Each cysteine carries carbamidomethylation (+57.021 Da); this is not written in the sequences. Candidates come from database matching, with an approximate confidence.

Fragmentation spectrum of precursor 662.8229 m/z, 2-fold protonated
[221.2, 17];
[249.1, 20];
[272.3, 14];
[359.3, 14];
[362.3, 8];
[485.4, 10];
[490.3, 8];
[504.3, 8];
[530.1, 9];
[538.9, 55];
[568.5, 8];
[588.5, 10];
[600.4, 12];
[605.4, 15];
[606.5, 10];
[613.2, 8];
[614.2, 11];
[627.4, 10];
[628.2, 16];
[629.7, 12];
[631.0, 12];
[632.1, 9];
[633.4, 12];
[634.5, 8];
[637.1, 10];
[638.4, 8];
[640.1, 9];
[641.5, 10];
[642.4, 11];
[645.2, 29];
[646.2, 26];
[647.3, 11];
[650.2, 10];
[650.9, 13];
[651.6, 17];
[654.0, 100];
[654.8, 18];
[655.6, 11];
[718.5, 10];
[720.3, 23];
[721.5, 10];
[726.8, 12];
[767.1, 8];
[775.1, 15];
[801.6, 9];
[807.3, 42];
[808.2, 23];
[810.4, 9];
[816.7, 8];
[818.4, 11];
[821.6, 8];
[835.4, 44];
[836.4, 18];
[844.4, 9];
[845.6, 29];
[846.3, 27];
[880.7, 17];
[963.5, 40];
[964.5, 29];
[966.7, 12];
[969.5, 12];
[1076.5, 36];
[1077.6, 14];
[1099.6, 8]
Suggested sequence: TFIQDSEDLTR
P(correct): 99%
Calculated monoisotopic mass: 1323.6307 Da; Error: +0.4 ppm; Share of listed intensity explained: 42%; Bonds covered: 6 of 10; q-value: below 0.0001; Residues whose order the peaks leave open: T1-F2, D8-R11
Fragment matches:
[221.2, 17] = a2;
[249.1, 20] = b2;
[272.3, 14] = unassigned;
[359.3, 14] = unassigned;
[362.3, 8] = b3;
[485.4, 10] = unassigned;
[490.3, 8] = b4;
[504.3, 8] = y4;
[530.1, 9] = unassigned;
[538.9, 55] = y9²⁺;
[568.5, 8] = unassigned;
[588.5, 10] = unassigned;
[600.4, 12] = unassigned;
[605.4, 15] = b5;
[606.5, 10] = unassigned;
[613.2, 8] = unassigned;
[614.2, 11] = unassigned;
[627.4, 10] = unassigned;
[628.2, 16] = unassigned;
[629.7, 12] = unassigned;
[631.0, 12] = unassigned;
[632.1, 9] = unassigned;
[633.4, 12] = y5;
[634.5, 8] = unassigned;
[637.1, 10] = unassigned;
[638.4, 8] = unassigned;
[640.1, 9] = unassigned;
[641.5, 10] = unassigned;
[642.4, 11] = unassigned;
[645.2, 29] = unassigned;
[646.2, 26] = unassigned;
[647.3, 11] = unassigned;
[650.2, 10] = unassigned;
[650.9, 13] = unassigned;
[651.6, 17] = unassigned;
[654.0, 100] = precursor-H2O²⁺;
[654.8, 18] = unassigned;
[655.6, 11] = unassigned;
[718.5, 10] = unassigned;
[720.3, 23] = y6;
[721.5, 10] = y6 13C;
[726.8, 12] = unassigned;
[767.1, 8] = unassigned;
[775.1, 15] = unassigned;
[801.6, 9] = unassigned;
[807.3, 42] = unassigned;
[808.2, 23] = unassigned;
[810.4, 9] = unassigned;
[816.7, 8] = unassigned;
[818.4, 11] = unassigned;
[821.6, 8] = unassigned;
[835.4, 44] = y7;
[836.4, 18] = y7 13C;
[844.4, 9] = unassigned;
[845.6, 29] = unassigned;
[846.3, 27] = unassigned;
[880.7, 17] = unassigned;
[963.5, 40] = y8;
[964.5, 29] = y8 13C;
[966.7, 12] = unassigned;
[969.5, 12] = unassigned;
[1076.5, 36] = y9;
[1077.6, 14] = y9 13C;
[1099.6, 8] = unassigned

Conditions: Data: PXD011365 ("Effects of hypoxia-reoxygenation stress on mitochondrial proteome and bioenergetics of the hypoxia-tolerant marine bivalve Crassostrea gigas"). Sample from Magallana gigas. The sample was digested using trypsin. Fragment masses are of low resolution, good to about 0.5 m/z.